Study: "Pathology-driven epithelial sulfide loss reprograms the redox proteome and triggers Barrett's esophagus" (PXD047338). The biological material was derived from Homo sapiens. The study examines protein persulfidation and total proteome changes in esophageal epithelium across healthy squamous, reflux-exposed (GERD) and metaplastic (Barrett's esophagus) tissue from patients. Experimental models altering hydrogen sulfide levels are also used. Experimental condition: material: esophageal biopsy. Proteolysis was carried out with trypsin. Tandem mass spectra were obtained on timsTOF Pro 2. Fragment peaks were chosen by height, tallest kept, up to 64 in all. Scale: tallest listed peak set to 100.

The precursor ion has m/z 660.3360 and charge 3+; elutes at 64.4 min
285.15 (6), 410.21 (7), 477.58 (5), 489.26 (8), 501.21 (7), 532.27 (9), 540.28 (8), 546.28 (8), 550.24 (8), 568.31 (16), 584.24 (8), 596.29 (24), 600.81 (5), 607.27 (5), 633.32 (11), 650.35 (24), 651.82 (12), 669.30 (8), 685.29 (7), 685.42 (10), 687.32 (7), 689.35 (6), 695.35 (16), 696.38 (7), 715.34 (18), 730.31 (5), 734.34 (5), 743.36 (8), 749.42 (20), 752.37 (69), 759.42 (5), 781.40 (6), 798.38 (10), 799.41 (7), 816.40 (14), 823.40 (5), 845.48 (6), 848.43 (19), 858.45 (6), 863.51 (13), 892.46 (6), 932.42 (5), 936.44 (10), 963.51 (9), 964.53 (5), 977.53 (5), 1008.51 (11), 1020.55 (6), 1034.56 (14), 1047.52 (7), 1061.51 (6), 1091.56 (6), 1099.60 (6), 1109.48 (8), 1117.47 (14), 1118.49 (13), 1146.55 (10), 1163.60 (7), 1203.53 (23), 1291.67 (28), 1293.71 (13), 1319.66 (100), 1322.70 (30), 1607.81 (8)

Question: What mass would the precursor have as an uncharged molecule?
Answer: Applying (m/z − 1.00728) × 3 yields 1977.986 Da.

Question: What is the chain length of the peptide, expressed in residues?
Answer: 17 residues.

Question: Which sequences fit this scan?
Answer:
1) FHSETLTEGDLVDLM[Oxidation]KK: good

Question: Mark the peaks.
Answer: 650.35 [y(5)] | 749.42 [y(6)] | 715.34 [b(6)] | 1117.47 [b(10)] | 816.40 [b(7)] | 1034.56 [y(9)] | 633.32 [y(5)-NH3] | 798.38 [b(7)-H2O] | 1146.55 [y(10)-NH3] | 685.42 [y(6)-CH4SO] | 1607.81 [y(14)] | 489.26 [y(8)²⁺] | 584.24 [b(5)-H2O] | 550.24 [b(10)-H2O²⁺] | 1163.60 [y(10)] | 501.21 [b(4)] | 845.48 [y(7)-NH3] | 977.53 [y(8)]

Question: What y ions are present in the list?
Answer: y5, y6, y8, y9, y10 and y14.

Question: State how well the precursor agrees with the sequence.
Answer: Computed m/z 660.3312, giving +7.3 ppm error.

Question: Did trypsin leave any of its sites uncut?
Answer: Missed cleavage count: 1; located after K16.

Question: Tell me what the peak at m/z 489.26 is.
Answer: Peak m/z 489.26 -> y(8)²⁺: the last 8 residues (DLVDLMKK), charge 2+.